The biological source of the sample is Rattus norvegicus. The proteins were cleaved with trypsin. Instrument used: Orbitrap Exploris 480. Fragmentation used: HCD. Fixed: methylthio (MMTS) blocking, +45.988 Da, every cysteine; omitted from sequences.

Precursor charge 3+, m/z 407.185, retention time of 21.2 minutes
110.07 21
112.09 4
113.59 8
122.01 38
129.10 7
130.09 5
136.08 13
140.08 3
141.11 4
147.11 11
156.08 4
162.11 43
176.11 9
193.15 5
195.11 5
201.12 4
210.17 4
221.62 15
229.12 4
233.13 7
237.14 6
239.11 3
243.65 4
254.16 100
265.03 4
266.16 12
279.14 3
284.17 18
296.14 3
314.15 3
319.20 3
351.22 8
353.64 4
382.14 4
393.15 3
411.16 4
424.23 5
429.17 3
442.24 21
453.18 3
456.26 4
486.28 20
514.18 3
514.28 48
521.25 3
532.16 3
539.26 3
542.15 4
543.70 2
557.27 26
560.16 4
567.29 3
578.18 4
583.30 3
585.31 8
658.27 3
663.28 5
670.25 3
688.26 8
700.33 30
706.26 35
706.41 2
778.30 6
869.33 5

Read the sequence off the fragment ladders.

The precursor is at m/z 407.185, its charge is 3+, and its neutral mass is 1218.533 Da.

y series, C-terminal residue first, counted from water plus a proton (19.018):
y1 147.11: +128.09 = K
y2 284.17: +137.06 = H
y4 442.24: +158.07 = a gap, perhaps A + S, or G + T
y5 557.27: +115.03 = D
y6 706.26: +148.99 = C(+45.99)
y7 869.33: +163.07 = Y
From the last y ion to the whole peptide (MH+): 350.21 = a gap of unknown composition

From a start of one proton (1.007), the b ions read from the N-terminal end:
b2 254.16: +253.15 = a gap, perhaps P + R
b3 351.22: +97.06 = P
b4 514.28: +163.06 = Y
b5 663.28: +149.00 = C(+45.99)
b6 778.30: +115.02 = D

Partial sequence: [253.15]PYCD[158.07]HK.

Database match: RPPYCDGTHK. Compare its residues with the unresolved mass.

253.15 Da is RP, whose residues add up to 253.154.
158.07 Da is GT, whose residues add up to 158.069.
Total: 1218.527 Da calculated, 1218.533 Da from the precursor.

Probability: 0.99
Labelled peaks: y1 (147.11); y2 (284.17); y4 (442.24); y4++ (221.62); y5 (557.27); y5++ (279.14); y6 (706.26); y6++ (353.64); y7 (869.33); b2 (254.16); b3 (351.22); b3++ (176.11); b4 (514.28); b5 (663.28); b6 (778.30); y1-H2O (129.10); y1-NH3 (130.09); y2-H2O (266.16); y4-H2O (424.23); y5-H2O (539.26); y6-H2O (688.26); b2-NH3 (237.14); a4 (486.28); int. PP (195.11); int. TH (239.11); int. CD (265.03); int. GTH (296.14); int. DGTH (411.16); H immonium (110.07); R-NH3 immonium (112.09); Y immonium (136.08)